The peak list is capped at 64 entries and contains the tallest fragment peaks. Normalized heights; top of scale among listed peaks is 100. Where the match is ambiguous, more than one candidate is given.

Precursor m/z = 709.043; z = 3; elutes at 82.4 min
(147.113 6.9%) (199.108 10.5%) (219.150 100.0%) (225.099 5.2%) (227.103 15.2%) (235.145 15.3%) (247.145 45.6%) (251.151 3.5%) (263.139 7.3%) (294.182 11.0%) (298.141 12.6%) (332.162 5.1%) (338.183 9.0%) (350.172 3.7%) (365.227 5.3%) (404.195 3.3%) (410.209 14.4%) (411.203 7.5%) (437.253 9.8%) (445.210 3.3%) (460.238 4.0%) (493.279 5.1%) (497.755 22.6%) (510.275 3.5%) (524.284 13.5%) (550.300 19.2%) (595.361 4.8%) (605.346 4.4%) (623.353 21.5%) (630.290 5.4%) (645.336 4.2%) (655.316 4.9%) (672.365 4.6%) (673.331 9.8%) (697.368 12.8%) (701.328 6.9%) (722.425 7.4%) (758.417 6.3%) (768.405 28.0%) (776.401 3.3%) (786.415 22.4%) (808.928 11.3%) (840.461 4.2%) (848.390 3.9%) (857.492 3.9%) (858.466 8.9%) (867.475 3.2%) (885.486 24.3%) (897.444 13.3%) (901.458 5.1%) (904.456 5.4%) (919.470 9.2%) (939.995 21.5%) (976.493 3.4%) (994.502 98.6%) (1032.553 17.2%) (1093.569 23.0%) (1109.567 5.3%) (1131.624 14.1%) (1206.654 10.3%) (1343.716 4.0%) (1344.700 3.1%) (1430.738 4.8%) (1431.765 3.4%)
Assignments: 147.113 = y1, 199.108 = PE-CO internal, 219.150 = a2, 225.099 = SH internal, 227.103 = PE internal, 235.145 = VY-CO internal, 247.145 = b2, 251.151 = HL internal, 263.139 = VY internal, 294.182 = y2, 298.141 = PEA internal, 332.162 = YVS-H2O internal, 338.183 = SHL internal, 350.172 = YVS internal, 410.209 = b3, 411.203 = SVSH internal, 437.253 = VSHL internal, 445.210 = PEAF internal, 460.238 = b8 2+, 493.279 = y5, 497.755 = y10 2+, 550.300 = y6, 672.365 = y13 2+, 697.368 = y7, 768.405 = y8, 808.928 = y16 2+, 858.466 = y17 2+, 897.444 = y9, 901.458 = b8-H2O, 919.470 = b8, 939.995 = y18 2+, 976.493 = y10-H2O, 994.502 = y10, 1032.553 = b9, 1093.569 = y11, 1131.624 = b10, 1206.654 = y12, 1343.716 = y13, 1430.738 = y14
First choice: FVYVSVSHLVPEAFGGAAFK
P(correct): 99%
Chemical formula: C103H149N23O26; Calculated monoisotopic mass: 2124.1044 Da; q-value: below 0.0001; Protein: NAD(P)-binding domain-containing protein (Esi_0008_0138, D7G711); Residues: 209-228; Observed mass: 2124.107 Da

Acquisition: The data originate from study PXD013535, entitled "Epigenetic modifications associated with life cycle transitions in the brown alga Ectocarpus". The sample material stems from Ectocarpus siliculosus. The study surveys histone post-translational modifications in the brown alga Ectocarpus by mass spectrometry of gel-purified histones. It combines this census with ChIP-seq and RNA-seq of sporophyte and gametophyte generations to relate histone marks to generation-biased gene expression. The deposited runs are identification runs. Sample conditions: strain: Ec32; material: histones from isolated nuclei; extract: acid-extracted histones, SDS-PAGE gel band, protease digest. Cleavage enzyme: trypsin. Acquired on Q Exactive HF-X with HCD.